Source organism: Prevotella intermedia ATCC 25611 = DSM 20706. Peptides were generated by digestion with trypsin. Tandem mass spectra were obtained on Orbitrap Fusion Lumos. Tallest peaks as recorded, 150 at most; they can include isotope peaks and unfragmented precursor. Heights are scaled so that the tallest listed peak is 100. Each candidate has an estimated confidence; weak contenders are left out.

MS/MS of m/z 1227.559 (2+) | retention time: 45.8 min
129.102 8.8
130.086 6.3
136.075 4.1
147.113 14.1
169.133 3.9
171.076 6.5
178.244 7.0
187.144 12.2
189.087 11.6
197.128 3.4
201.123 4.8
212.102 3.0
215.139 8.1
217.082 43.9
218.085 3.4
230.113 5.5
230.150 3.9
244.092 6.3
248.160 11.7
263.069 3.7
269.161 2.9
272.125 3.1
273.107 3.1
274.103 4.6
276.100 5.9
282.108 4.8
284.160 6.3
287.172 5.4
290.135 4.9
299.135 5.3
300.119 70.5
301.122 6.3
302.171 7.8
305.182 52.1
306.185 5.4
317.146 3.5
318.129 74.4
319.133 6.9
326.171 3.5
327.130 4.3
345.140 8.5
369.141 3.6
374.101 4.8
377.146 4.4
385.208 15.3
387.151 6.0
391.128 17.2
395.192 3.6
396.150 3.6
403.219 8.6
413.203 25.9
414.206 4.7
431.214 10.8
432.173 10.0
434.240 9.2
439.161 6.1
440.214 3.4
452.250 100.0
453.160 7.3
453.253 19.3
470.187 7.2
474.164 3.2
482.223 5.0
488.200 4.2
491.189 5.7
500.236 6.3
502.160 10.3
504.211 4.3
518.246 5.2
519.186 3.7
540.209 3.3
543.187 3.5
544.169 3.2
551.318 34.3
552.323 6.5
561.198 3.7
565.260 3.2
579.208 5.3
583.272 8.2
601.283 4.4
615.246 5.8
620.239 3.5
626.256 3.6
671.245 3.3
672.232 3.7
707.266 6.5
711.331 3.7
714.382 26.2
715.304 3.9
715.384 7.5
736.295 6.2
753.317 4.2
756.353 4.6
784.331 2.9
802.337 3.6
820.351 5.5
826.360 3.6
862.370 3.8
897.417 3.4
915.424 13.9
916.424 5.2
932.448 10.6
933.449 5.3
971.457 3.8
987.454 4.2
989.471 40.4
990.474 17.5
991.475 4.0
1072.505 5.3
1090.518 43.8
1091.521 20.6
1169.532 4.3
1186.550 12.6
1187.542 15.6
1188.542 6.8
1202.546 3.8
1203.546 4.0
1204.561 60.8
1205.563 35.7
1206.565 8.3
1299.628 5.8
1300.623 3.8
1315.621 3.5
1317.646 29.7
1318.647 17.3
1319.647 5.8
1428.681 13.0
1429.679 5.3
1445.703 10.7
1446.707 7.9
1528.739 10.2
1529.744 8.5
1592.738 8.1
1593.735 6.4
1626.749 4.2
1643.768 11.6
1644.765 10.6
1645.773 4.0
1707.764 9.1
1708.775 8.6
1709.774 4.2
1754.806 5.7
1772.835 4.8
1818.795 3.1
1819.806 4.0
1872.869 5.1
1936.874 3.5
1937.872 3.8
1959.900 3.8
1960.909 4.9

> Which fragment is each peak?
  129.102 y1-H2O
  130.086 y1-NH3
  136.075 immonium Y
  147.113 y1
  187.144 internal TI-CO
  189.087 a2
  197.128 internal TI-H2O
  201.123 internal IS
  212.102 internal TQ-H2O
  215.139 internal TI
  217.082 b2
  218.085 b2 iso1
  230.113 internal TQ
  230.150 y2-H2O
  244.092 internal QD
  248.160 y2
  263.069 internal DM[+15.9949]
  276.100 internal M[+15.9949]Q
  284.160 internal TIS-H2O
  287.172 y3-H2O
  290.135 a3
  299.135 internal STQ-H2O
  300.119 b3-H2O
  301.122 b3-H2O iso1
  302.171 internal TIS
  305.182 y3
  306.185 y3 iso1
  317.146 internal STQ
  318.129 b3
  319.133 b3 iso1
  327.130 internal TQD-H2O
  345.140 internal TQD
  377.146 internal TGW[+31.9898]
  391.128 internal QDM[+15.9949]
  403.219 a4
  413.203 b4-H2O
  414.206 b4-H2O iso1
  431.214 b4
  432.173 internal STQD
  434.240 y4-H2O
  439.161 internal GW[+31.9898]Y
  452.250 y4
  453.253 y4 iso1
  491.189 internal NTGW[+31.9898]
  500.236 b5-H2O
  504.211 internal DM[+15.9949]QL
  518.246 b5
  519.186 internal QDM[+15.9949]Q
  540.209 internal TGW[+31.9898]Y
  551.318 y5
  552.323 y5 iso1
  601.283 b6-H2O
  714.382 y6
  715.384 y6 iso1
  862.370 b8
  915.424 y7-NH3
  916.424 y7-NH3 iso1
  932.448 y7
  933.449 y7 iso1
  971.457 y8-H2O
  989.471 y8
  990.474 y8 iso1
  991.475 y8 iso2
  1072.505 y9-H2O
  1090.518 y9
  1091.521 y9 iso1
  1186.550 y10-H2O
  1187.542 y10-NH3
  1188.542 y10-NH3 iso1
  1204.561 y10
  1205.563 y10 iso1
  1206.565 y10 iso2
  1299.628 y11-H2O
  1300.623 y11-H2O iso1
  1317.646 y11
  1318.647 y11 iso1
  1319.647 y11 iso2
  1428.681 y12-NH3
  1429.679 y12-NH3 iso1
  1445.703 y12
  1446.707 y12 iso1
  1528.739 y13-CH4SO
  1529.744 y13-CH4SO iso1
  1592.738 y13
  1593.735 y13 iso1
  1643.768 y14-CH4SO
  1644.765 y14-CH4SO iso1
  1645.773 y14-CH4SO iso2
  1707.764 y14
  1708.775 y14 iso1
  1709.774 y14 iso2
  1818.795 y15-NH3
  1819.806 y15-NH3 iso1
  1872.869 y16-CH4SO
  1936.874 y16
  1937.872 y16 iso1
  1959.900 y17-CH4SO
  1960.909 y17-CH4SO iso1

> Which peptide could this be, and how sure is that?
1) SETISTQDM[+15.9949]QLNTGW[+31.9898]YVFGTK - 90%